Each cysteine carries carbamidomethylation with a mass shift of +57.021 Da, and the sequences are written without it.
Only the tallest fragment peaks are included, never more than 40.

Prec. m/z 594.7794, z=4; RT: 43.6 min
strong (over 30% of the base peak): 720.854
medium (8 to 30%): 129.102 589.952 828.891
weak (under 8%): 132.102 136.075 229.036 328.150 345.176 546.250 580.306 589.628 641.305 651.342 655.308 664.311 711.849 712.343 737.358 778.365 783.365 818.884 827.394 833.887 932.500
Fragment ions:
| m/z | ion |
|---|---|
| 580.306 | y4 |
| 651.342 | y5 |
| 136.075 | imm. Y |
Top hit: KHSPTEDEESAKAEADAYIRE
Certainty: 0.60
Alternatives: none in contention

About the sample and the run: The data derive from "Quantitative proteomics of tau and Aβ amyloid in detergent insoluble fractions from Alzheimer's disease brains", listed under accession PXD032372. The origin of the sample is Homo sapiens. Conditions of this sample: material: frontal cortex; clinical group: Alzheimer's disease. Digestion protease: Lys-N. MS/MS on Orbitrap Eclipse, fragmentation by HCD.